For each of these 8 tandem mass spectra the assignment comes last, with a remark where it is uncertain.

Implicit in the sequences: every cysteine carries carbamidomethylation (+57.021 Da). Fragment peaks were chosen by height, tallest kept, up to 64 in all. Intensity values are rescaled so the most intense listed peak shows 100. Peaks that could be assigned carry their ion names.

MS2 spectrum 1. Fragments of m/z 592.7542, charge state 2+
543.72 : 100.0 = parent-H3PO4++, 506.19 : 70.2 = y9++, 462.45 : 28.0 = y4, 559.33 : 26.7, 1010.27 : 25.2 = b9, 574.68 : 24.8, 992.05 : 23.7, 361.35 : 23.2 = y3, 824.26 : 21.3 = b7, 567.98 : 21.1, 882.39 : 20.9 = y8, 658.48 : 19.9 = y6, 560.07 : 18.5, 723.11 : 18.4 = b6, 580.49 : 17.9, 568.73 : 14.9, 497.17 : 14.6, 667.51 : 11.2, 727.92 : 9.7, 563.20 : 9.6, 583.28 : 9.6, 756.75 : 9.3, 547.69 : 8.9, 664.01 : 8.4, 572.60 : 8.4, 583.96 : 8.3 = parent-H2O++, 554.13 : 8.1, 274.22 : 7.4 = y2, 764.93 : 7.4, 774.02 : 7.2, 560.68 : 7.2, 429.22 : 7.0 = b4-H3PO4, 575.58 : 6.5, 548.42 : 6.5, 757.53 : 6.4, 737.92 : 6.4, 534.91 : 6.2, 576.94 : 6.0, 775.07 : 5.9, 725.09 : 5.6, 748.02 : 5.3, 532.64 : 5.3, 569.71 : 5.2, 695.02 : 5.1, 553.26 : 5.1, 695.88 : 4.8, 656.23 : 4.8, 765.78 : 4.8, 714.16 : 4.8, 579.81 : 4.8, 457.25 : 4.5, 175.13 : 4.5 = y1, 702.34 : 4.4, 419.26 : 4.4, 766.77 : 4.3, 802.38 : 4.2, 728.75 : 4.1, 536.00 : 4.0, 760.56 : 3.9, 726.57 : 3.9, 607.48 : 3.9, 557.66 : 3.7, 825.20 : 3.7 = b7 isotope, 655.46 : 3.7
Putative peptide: [+42.0106]-MEGS[+79.9663]PVTSVR (confidence 99%)
PTMs: acetylation on the N-terminus and phosphorylation on S4
Monoisotopic mass: 1183.4944 Da
Error: -0.5 ppm
Intensity explained: 46%
Bond coverage: 7 of 9

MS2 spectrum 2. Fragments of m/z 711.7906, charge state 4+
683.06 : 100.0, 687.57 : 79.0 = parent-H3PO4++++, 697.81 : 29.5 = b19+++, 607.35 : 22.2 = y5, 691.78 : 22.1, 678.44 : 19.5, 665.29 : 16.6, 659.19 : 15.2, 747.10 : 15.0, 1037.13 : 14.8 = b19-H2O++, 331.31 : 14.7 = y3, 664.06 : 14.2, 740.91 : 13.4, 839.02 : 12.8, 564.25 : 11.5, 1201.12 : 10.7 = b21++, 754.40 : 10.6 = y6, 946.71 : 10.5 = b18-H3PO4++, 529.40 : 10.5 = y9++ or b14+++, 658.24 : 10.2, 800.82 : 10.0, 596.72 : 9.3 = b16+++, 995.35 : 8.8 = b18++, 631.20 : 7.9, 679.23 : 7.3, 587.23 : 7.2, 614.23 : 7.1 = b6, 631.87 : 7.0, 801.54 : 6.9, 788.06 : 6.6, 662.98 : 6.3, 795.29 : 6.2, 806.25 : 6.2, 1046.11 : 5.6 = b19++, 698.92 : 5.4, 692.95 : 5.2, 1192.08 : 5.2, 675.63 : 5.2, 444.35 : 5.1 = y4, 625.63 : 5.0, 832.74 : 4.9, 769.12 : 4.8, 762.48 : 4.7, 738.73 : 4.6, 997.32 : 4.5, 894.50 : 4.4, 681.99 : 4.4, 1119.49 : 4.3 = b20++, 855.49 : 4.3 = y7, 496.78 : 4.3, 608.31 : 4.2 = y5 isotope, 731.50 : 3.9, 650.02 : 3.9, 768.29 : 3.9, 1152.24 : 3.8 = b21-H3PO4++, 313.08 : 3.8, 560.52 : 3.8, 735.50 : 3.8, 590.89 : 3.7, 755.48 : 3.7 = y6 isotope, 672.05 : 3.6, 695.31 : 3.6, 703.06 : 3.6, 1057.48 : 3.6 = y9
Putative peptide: RGGDVES[+79.9663]GKS[+79.9663]EHADSDSDTFYIPSK (confidence 55%); or RGGDVESGKS[+79.9663]EHADS[+79.9663]DSDTFYIPSK (confidence 20%); or RGGDVES[+79.9663]GKSEHADS[+79.9663]DSDTFYIPSK (confidence 15%)

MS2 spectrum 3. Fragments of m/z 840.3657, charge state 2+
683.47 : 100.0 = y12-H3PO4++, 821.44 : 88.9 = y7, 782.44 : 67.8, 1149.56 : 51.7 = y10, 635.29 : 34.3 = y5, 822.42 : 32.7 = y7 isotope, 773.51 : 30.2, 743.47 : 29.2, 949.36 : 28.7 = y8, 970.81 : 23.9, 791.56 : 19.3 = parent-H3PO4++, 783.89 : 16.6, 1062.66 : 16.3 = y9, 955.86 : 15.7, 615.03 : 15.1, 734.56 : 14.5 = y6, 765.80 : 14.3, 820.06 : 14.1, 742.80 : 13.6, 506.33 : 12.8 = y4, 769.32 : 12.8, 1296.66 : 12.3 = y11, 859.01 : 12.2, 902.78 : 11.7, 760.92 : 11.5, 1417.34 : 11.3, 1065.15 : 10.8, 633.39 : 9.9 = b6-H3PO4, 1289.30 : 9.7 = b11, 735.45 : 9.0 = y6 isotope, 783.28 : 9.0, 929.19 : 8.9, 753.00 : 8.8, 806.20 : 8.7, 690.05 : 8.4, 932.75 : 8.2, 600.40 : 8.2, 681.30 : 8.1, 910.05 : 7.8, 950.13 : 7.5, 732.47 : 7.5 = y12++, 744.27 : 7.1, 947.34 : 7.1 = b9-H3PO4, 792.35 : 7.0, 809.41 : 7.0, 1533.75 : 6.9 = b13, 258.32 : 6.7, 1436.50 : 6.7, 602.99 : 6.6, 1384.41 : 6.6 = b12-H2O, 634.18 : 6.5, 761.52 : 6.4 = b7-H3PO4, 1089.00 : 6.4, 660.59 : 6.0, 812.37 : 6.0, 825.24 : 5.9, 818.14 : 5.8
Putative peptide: DTS[+79.9663]FSLQSVEDIMK (confidence 85%); or DT[+79.9663]SFSLQSVEDIMK (confidence 10%)
PTMs: phosphorylation on S3
Monoisotopic mass: 1678.7161 Da
Error: +0.4 ppm
Intensity explained: 50%
Bond coverage: 11 of 13

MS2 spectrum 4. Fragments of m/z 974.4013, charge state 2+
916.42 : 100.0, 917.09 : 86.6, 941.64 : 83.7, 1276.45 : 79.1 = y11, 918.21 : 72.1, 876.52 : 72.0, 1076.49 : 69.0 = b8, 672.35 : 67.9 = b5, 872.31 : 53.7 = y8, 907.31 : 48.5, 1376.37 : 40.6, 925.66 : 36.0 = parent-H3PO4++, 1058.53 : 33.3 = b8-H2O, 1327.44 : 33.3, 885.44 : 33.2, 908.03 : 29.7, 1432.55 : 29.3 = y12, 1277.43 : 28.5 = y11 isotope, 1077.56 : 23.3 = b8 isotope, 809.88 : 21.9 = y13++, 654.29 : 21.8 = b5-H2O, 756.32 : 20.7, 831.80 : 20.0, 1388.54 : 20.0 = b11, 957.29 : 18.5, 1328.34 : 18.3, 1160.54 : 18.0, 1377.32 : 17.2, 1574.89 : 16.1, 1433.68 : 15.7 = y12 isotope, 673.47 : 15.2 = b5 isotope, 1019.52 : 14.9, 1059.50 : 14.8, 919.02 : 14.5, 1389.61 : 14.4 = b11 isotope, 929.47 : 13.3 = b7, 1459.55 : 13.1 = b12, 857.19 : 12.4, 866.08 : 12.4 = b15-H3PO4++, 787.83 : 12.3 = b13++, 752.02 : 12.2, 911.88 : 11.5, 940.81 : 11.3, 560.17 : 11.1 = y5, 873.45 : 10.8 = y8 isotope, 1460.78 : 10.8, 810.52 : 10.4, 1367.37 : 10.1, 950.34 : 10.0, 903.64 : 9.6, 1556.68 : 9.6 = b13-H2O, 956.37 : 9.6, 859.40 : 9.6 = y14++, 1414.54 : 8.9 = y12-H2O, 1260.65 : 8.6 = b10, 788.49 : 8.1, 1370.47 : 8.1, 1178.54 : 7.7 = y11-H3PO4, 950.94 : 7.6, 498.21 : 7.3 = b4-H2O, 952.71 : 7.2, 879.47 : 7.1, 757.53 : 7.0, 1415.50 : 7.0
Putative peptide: ETVWRPCFPSQADSS[+79.9663]T (confidence 70%); or ETVWRPCFPSQADS[+79.9663]ST (confidence 25%)

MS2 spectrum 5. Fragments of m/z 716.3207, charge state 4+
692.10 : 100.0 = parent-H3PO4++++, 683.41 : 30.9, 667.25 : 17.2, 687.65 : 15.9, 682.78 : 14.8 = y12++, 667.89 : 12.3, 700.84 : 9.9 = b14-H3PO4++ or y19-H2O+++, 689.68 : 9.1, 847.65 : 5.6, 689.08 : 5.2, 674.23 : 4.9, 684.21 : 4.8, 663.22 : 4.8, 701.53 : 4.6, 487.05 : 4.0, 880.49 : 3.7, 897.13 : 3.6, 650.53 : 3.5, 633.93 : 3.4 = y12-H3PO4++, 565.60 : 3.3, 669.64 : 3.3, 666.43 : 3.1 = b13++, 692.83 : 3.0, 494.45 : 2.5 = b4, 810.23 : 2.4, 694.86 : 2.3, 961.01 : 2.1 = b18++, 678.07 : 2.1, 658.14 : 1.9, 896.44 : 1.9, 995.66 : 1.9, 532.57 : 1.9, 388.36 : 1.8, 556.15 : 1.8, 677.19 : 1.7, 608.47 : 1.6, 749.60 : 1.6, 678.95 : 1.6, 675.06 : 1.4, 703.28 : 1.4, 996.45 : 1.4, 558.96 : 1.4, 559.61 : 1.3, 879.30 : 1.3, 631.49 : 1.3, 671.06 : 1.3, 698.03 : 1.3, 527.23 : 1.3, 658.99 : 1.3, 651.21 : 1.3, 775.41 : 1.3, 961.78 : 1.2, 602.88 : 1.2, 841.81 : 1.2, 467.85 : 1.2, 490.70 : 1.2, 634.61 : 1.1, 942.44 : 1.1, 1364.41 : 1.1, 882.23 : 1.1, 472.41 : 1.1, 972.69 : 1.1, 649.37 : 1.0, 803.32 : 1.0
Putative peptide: SHLRPPGNISGSQS[+79.9663]PPVES[+79.9663]PGSYHSK (confidence 60%); or SHLRPPGNISGS[+79.9663]QSPPVES[+79.9663]PGSYHSK (confidence 15%); or SHLRPPGNIS[+79.9663]GSQSPPVES[+79.9663]PGSYHSK (confidence 5%); or something unlisted (confidence 20%)

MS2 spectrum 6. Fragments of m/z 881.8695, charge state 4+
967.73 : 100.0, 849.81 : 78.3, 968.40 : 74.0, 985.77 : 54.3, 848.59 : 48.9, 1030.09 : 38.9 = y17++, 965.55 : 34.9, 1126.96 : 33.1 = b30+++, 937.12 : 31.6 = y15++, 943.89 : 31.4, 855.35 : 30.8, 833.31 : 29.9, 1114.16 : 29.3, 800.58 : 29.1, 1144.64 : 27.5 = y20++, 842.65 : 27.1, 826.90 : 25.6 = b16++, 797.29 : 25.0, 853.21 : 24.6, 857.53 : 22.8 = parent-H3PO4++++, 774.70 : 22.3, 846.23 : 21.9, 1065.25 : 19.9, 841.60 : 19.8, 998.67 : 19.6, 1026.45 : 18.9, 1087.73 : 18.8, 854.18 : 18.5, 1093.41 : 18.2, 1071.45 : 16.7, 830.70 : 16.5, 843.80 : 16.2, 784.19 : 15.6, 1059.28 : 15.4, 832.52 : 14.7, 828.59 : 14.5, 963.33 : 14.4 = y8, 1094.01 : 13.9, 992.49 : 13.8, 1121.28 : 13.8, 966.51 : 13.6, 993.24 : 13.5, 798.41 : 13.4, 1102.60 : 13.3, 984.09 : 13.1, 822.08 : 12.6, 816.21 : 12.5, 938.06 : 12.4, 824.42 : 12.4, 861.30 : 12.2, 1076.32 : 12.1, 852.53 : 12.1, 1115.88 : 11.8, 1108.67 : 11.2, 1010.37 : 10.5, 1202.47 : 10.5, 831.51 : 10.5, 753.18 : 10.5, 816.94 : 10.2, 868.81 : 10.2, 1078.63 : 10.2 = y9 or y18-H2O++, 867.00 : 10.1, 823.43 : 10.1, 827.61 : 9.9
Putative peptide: ALESMMKDESDGGDGETES[+79.9663]QRLDEEEQTVTK (confidence 35%); or ALES[+79.9663]MMKDESDGGDGETESQRLDEEEQTVTK (confidence 30%); or ALESMMKDESDGGDGET[+79.9663]ESQRLDEEEQTVTK (confidence 15%); or ALESMMKDES[+79.9663]DGGDGETESQRLDEEEQTVTK (confidence 10%)

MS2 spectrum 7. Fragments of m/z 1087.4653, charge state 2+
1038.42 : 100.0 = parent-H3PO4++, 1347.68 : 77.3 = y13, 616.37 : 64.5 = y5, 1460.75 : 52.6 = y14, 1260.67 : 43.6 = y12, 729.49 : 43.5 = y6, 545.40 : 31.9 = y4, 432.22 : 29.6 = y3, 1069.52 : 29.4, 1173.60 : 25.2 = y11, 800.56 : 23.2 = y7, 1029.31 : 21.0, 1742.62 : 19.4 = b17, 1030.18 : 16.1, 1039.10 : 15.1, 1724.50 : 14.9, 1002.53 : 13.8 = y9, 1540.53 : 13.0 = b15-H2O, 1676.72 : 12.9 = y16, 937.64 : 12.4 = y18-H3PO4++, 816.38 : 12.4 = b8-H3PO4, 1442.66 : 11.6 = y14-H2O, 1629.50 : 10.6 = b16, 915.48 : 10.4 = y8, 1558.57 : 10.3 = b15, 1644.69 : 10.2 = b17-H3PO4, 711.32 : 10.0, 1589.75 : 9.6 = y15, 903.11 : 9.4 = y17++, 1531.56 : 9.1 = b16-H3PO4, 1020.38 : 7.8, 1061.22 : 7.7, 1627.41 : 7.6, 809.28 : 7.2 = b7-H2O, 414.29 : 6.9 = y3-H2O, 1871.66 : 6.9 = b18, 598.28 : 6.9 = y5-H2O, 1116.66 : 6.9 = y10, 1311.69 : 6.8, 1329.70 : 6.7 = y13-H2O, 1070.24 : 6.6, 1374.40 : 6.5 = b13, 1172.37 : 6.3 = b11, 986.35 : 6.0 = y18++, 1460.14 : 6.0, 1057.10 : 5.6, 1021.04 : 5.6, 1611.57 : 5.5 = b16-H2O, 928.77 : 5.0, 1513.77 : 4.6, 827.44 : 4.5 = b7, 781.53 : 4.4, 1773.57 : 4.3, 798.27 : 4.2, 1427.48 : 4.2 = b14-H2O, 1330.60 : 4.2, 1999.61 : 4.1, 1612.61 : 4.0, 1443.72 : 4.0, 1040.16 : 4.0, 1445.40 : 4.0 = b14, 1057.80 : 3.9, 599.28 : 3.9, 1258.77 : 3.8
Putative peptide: SDS[+79.9663]QSELSSGNSDALAIEQR (confidence 90%); or SDSQS[+79.9663]ELSSGNSDALAIEQR (confidence 5%)
PTMs: phosphorylation on S3
Monoisotopic mass: 2172.9172 Da
Error: -0.5 ppm
Intensity explained: 77%
Bond coverage: 17 of 19

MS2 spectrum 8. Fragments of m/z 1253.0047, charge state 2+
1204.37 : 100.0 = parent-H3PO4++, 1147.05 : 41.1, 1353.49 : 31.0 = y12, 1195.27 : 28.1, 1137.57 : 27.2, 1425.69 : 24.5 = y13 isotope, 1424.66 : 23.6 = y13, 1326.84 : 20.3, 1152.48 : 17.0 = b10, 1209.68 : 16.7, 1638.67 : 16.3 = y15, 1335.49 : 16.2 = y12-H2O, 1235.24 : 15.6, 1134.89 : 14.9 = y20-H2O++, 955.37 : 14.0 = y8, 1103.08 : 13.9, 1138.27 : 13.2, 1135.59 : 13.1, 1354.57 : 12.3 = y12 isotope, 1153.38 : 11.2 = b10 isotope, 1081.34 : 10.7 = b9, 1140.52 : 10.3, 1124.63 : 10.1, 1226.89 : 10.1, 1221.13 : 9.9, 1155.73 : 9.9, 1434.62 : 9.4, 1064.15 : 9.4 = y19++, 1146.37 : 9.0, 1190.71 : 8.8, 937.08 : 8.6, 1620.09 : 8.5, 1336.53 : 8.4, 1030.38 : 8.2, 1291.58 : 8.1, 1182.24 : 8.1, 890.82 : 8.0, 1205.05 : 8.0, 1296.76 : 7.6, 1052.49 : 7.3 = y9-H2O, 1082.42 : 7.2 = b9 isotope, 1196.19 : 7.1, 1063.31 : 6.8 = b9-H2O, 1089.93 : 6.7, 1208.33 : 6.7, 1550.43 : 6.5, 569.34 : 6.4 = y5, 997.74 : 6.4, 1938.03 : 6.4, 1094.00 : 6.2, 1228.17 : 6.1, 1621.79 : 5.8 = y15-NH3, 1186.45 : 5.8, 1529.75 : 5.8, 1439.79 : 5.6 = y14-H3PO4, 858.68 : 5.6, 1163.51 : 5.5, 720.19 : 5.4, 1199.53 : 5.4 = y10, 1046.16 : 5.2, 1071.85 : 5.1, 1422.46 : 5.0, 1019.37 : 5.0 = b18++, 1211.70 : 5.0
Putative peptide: FACDCNVTLAGPEDRTETGQS[+79.9663]P (confidence 85%); or FACDCNVTLAGPEDRTET[+79.9663]GQSP (confidence 10%); or FACDCNVTLAGPEDRT[+79.9663]ETGQSP (confidence 5%)
PTMs: phosphorylation on S21
Monoisotopic mass: 2503.9985 Da
Error: -1.5 ppm
Intensity explained: 44%
Bond coverage: 8 of 21

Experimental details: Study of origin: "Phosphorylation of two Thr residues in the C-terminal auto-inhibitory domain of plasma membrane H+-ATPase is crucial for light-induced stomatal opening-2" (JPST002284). Source species: Arabidopsis thaliana. Guard cell protoplasts, TCA precipitation, urea lysis, reduction/alkylation, Lys-C/trypsin digestion, HAMMOC titania phosphopeptide enrichment, nanoLC C18 (80 min gradient), LTQ-Orbitrap DDA. enzyme=trypsin. Data were collected on LTQ Orbitrap. The fragment scans are low resolution (about ±0.5 m/z).